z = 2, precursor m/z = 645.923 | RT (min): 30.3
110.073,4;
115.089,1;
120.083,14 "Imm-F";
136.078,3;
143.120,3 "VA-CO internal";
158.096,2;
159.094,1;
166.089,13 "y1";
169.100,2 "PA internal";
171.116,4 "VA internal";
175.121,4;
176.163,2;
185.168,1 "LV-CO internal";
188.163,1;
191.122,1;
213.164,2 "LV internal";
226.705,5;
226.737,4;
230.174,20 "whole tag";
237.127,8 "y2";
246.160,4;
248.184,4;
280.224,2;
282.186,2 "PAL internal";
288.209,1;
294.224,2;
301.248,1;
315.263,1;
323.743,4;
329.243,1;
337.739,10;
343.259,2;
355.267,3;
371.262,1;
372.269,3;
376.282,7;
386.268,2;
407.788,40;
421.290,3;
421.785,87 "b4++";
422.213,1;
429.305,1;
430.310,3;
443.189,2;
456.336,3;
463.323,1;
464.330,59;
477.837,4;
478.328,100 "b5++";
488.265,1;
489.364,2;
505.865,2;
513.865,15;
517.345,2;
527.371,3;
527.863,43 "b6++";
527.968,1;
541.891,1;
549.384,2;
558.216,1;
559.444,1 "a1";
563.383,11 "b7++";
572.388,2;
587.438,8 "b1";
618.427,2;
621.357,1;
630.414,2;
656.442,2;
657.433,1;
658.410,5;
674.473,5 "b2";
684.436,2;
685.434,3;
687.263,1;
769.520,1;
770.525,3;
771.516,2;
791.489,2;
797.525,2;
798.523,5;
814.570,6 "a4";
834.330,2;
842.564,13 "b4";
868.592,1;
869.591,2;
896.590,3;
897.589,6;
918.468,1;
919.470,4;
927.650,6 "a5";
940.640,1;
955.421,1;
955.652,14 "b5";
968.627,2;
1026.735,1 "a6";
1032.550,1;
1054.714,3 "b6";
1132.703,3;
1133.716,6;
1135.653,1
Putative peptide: [TMT6plex]-K[TMT6plex]SPALVAF - near certain, 99%
Molecular formula: C56[13C]8H105N11[15N]2O14
Calculated monoisotopic mass: 1289.8113 Da
Intensity explained: 55%
Termini: one end was not made by the enzyme
Stretches of unproven order: P3-A4

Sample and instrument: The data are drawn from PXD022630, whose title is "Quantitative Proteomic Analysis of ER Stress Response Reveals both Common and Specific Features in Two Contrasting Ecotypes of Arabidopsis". Organism: Arabidopsis thaliana. Sample details: material: whole seedlings. Enzyme: trypsin. Instrument = Q Exactive; fragmentation = HCD.